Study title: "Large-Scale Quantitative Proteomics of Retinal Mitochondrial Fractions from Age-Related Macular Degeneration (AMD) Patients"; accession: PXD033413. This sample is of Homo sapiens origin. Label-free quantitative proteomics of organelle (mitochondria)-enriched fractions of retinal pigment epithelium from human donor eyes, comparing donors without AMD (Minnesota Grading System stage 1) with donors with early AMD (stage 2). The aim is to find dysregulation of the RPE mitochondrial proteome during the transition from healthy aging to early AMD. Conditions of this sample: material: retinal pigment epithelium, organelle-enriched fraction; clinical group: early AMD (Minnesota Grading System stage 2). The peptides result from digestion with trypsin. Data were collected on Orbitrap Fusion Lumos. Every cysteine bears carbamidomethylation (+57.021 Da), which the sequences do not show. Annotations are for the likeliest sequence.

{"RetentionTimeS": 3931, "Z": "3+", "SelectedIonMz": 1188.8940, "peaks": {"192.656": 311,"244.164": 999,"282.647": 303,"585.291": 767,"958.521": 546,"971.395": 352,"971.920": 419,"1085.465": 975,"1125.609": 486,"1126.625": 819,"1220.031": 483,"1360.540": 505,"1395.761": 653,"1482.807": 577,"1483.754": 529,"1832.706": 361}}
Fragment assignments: 244.164 -> y2; 958.521 -> y9; 1126.625 -> y11; 1395.761 -> y14; 1482.807 -> y15; 1360.540 -> b12; 1832.706 -> b17; 1085.465 -> b20++; 1220.031 -> b23++
Possible identities:
1. VEDATEREEEGDEGGQTHLSPTAPAPSAQLFAPK | uncertain